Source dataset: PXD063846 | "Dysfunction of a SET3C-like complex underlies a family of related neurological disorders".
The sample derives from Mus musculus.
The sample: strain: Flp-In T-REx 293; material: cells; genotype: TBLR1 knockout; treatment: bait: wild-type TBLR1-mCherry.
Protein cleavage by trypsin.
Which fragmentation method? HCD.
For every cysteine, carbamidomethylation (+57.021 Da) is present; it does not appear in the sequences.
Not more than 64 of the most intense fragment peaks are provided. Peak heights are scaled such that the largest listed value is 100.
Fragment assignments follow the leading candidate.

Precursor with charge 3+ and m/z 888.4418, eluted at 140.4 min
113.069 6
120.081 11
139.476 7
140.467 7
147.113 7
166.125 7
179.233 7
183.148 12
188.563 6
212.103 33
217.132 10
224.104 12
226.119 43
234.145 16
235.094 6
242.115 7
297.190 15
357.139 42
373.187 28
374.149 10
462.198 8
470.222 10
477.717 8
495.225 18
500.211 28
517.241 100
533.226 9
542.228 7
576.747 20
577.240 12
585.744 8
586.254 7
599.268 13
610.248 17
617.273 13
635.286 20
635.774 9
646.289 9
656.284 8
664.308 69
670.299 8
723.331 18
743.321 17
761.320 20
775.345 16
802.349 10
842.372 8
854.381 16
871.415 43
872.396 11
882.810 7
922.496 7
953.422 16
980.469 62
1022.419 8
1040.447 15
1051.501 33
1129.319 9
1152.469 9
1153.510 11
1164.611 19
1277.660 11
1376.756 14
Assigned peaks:
147.113	y1
495.225	y4
610.248	y5
723.331	y6
980.469	y9
1051.501	y10
1164.611	y11
1277.660	y12
1376.756	y13
242.115	b2
357.139	b3
470.222	b4
599.268	b5
670.299	b6
224.104	b2-H2O
Match: (+42.01)-AQDIEAGDGTTSVVIIAGSLLDSCTK
Estimated confidence: 90%
Formula: C111H187N29O44S; Calculated monoisotopic mass: 2662.3007 Da; Intensity explained: 27%; Cleavages seen: 14 of 25; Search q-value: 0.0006; Source protein: T-complex protein 1 subunit delta (Cct4, P80315); Organism: Mus musculus